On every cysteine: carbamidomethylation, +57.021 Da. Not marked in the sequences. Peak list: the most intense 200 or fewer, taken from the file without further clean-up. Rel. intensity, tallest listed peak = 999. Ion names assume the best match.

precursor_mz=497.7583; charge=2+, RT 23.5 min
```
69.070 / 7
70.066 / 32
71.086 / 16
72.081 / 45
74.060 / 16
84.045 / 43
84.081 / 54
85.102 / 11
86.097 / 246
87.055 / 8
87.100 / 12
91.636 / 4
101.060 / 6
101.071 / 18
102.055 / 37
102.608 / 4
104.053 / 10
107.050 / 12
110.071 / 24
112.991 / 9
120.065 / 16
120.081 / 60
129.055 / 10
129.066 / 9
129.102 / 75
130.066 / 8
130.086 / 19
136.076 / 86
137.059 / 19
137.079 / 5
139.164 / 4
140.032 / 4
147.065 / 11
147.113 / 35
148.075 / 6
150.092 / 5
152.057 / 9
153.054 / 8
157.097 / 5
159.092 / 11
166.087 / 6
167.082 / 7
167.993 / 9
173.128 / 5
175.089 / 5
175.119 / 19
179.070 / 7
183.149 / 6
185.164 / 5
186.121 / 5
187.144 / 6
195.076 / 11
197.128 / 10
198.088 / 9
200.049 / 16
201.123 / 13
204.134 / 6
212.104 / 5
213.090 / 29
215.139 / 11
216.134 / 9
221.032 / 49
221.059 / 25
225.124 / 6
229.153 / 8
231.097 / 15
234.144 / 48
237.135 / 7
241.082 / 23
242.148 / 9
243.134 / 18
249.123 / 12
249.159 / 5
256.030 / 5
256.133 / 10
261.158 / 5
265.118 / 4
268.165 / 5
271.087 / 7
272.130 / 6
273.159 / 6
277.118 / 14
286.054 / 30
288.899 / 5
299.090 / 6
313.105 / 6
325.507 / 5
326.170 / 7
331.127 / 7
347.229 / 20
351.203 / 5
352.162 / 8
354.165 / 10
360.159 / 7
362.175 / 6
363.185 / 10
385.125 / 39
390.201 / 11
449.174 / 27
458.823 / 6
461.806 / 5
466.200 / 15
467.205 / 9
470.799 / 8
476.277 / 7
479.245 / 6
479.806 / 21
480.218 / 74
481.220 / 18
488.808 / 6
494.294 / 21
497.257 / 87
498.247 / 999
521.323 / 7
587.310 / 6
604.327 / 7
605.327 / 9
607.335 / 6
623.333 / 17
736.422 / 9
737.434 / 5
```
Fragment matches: 86.097 immonium L/I | 129.102 y1-H2O | 120.081 immonium F | 84.081 immonium K-NH3 | 234.144 y2 | 84.045 immonium E-H2O | 102.055 a1 | 147.113 y1 | 241.082 b2-H2O | 494.294 y4 | 347.229 y3 | 130.086 y1-NH3 | 623.333 y5 | 231.097 a2 | 87.100 immonium L/I M+1 | 390.201 int. IEF | 354.165 b3-H2O | 605.327 y5-H2O | 736.422 y6 | 216.134 y2-H2O
Sequences that fit: {"EEIEFLSK": "99%"}
Precursor error: +0.2 ppm; Bond coverage: 6 of 7; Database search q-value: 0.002; Species: Saccharomyces cerevisiae

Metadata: The sample was obtained from Saccharomyces cerevisiae. Sample conditions: strain: BY4741; material: anti-HA immunoprecipitate of cell lysate; genotype: wild type; treatment: anti-HA immunoprecipitation; medium: YPD; extract: in-gel tryptic digest. Digestion protease: trypsin. Fragmentation: HCD; instrument: Q Exactive HF.